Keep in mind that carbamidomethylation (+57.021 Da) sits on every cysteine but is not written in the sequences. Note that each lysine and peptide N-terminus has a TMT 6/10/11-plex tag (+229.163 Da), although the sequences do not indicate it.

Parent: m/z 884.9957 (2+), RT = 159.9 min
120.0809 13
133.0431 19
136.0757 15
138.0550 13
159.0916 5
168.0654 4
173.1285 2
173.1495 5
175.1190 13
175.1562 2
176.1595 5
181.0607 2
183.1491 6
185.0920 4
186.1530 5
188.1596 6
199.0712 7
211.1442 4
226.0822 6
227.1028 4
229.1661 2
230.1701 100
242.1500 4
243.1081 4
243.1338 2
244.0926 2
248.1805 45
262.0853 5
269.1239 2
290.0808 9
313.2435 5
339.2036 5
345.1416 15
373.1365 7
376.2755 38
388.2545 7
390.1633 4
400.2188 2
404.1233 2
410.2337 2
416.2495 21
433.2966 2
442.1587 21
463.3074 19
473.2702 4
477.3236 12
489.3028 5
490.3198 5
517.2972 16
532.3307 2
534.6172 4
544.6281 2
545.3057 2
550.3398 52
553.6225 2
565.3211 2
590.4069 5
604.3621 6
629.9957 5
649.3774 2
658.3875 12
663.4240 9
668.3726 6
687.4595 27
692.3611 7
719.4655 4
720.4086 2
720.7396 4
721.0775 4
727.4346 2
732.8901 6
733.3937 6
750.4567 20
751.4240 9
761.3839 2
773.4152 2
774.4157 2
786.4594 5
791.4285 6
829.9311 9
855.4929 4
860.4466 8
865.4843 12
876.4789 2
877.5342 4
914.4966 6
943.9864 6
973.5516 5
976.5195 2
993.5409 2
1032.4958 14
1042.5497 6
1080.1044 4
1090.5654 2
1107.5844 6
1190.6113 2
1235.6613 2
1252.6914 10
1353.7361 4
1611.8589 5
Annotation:
m/z 120.08: imm F
m/z 136.08: imm Y
m/z 159.09: imm W
m/z 230.17: intact tag
m/z 339.20: internal PIQ
m/z 376.28: y1
m/z 388.25: a1
m/z 416.25: b1
m/z 489.30: a2
m/z 490.32: y2
m/z 517.30: b2
m/z 604.36: y3
m/z 668.37: y9-H2O^2+
m/z 727.43: b4
m/z 751.42: y4
m/z 855.49: b5
m/z 876.48: prec-NH3^2+
m/z 914.50: y5
m/z 1042.55: y6
m/z 1235.66: y8-NH3
m/z 1252.69: y8
m/z 1353.74: y9
Potential peptides:
1. WTPIQYFNNK (very high)
Modified residues: only the fixed ones | Chemical formula: C79[13C]8H127N17[15N]2O20 | Theoretical neutral mass: 1767.9714 Da | Mass error: +3.1 ppm | Bonds covered: 8 of 9 | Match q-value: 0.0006 | Protein match: Unconventional myosin-If (MYO1F, O00160) | Measured neutral mass: 1767.977 Da | Order not shown by the fragments: P3-I4

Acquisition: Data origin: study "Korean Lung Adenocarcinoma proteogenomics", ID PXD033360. Sample organism: Homo sapiens. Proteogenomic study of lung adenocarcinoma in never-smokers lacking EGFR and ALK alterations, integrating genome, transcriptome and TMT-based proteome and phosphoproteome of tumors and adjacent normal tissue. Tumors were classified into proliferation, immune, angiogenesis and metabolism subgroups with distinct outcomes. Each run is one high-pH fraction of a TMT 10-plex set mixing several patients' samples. Conditions of this sample: material: lung tissue; clinical group: never-smoker lung adenocarcinoma without EGFR or ALK alteration; extract: tryptic peptides, high-pH reversed-phase fraction, global proteome; fraction: 3. Protease used: trypsin. Data were collected with HCD fragmentation on Q Exactive.